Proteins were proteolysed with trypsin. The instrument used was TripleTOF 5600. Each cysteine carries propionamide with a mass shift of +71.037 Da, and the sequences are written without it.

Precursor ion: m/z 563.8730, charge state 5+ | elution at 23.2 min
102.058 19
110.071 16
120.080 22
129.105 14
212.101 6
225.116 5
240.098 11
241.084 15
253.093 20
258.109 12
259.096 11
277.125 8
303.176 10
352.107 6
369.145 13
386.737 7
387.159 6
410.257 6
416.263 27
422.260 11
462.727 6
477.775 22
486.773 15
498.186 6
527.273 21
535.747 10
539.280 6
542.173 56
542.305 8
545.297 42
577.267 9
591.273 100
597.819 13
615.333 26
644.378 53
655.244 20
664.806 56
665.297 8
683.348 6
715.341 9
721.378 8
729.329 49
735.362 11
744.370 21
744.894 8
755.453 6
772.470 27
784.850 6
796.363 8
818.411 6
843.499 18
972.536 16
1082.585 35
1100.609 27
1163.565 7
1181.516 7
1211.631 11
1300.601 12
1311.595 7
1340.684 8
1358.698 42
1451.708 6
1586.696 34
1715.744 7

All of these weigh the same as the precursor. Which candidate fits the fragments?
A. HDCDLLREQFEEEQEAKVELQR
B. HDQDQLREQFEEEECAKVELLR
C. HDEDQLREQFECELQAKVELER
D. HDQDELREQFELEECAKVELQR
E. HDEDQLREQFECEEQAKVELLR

Result: A, HDCDLLREQFEEEQEAKVELQR.

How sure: 99%
Matched peaks: imm. H = 110.071 | imm. F = 120.080 | EQ-H2O internal = 240.098 | b2 = 253.093 | EQ internal = 258.109 | y2 = 303.176 | y6++ = 386.737 | y3 = 416.263 | y7++ = 422.260 | b7++ = 462.727 | y8-H2O++ = 477.775 | y8++ = 486.773 | b4 = 542.173 | y4 = 545.297 | b9++ = 591.273 | y10++ = 615.333 | y5 = 644.378 | b5 = 655.244 | b10++ = 664.806 | y16+++ = 683.348 | b11++ = 729.329 | y12-H2O++ = 735.362 | y12++ = 744.370 | y6-NH3 = 755.453 | y6 = 772.470 | b12-H2O++ = 784.850 | y7 = 843.499 | y8 = 972.536 | y9-H2O = 1082.585 | y9 = 1100.609 | b9 = 1181.516 | y10-H2O = 1211.631 | b10-NH3 = 1311.595 | y11-H2O = 1340.684 | y11 = 1358.698 | b12 = 1586.696 | b13 = 1715.744